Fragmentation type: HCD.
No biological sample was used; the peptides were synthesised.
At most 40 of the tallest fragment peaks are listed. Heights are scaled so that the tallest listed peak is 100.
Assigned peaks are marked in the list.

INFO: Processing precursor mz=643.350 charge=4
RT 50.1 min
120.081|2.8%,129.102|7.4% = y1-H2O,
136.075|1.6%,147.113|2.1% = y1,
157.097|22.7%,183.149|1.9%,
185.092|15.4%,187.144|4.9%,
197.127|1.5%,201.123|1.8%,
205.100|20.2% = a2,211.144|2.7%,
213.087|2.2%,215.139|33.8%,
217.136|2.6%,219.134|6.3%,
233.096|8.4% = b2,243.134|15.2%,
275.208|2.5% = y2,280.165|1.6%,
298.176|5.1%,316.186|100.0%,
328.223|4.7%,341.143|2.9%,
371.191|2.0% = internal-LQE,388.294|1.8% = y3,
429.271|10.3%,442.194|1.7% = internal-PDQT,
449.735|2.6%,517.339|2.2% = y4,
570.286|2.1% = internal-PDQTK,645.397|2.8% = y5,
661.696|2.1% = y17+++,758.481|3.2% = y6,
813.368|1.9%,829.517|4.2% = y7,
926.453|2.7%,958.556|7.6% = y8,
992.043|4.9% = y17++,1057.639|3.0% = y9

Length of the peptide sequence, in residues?
22 residues long.

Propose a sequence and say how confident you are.
TMLELPDQTKENLVEALQELKK (99%)